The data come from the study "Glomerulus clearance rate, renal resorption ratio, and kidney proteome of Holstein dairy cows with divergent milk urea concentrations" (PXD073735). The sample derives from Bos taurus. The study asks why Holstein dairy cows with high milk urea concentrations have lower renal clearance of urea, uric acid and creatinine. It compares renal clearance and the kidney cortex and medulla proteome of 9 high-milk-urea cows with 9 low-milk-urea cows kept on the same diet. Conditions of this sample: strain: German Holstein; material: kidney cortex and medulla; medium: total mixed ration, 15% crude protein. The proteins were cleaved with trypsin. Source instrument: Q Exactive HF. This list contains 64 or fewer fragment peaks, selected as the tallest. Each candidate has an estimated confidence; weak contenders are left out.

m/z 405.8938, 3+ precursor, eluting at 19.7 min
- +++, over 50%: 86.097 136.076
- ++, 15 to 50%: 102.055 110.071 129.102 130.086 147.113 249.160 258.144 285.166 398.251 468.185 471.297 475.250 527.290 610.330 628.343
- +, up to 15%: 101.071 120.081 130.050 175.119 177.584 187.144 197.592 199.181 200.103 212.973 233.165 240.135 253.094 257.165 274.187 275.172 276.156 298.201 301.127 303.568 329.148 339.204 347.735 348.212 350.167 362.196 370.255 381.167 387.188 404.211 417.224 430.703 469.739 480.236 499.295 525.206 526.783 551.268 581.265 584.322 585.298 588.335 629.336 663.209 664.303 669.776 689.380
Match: RQLETLAQEK (prob. 99%)
Elemental formula: C51H90N16O18
Monoisotopic mass: 1214.6619 Da
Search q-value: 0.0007
Stretches of unproven order: R1-Q2
What each peak is: 86.097 is L/I immonium | 101.071 is Q immonium | 102.055 is E immonium | 129.102 is y1-H2O+ | 130.086 is y1-NH3+ | 147.113 is y1+ | 200.103 is internal AQ | 258.144 is y2-H2O+ | 276.156 is y2+ | 285.166 is b2+ | 370.255 is a3+ | 387.188 is y3-NH3+ | 398.251 is b3+ | 404.211 is y3+ | 475.250 is y4+ | 499.295 is a4+ | 527.290 is b4+ | 588.335 is y5+ | 610.330 is b5-H2O+ | 628.343 is b5+ | 689.380 is y6+